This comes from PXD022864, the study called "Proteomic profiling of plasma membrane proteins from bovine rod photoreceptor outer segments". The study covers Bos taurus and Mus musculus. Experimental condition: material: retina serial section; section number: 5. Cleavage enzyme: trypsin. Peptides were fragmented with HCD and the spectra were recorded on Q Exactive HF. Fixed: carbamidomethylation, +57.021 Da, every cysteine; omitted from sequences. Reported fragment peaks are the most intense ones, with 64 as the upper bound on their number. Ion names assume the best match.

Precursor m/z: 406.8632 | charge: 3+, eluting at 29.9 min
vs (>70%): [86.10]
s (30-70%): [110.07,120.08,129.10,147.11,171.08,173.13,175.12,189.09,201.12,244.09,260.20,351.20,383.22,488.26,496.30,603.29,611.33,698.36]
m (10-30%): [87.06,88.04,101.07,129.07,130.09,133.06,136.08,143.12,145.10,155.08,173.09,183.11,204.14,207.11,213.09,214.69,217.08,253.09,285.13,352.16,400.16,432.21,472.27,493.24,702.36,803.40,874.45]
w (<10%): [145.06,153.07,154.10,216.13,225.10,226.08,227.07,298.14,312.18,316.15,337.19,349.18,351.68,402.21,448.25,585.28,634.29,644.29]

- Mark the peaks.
  y1+ +K	147.11
y2+ +G	204.14
y3+ +F	351.20
y4+ +H	488.26
y5+ +D	603.29
y6+ +V	702.36
y6++	351.68
y7+ +T	803.40
y7++	402.21
y8+ +A	874.45
b2+ +TD	217.08
y1-H2O+	129.10
y1-NH3+	130.09
y5-H2O+	585.28
y9-NH3++	493.24
a2+	189.09
int TVD-H2O	298.14
int TVD	316.15
int VDH	352.16
int DHF	400.16
imm(D)	88.04
imm(Q)	101.07
imm(H)	110.07
imm(F)	120.08

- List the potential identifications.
  #1 TDQATVDHFGK (0.99)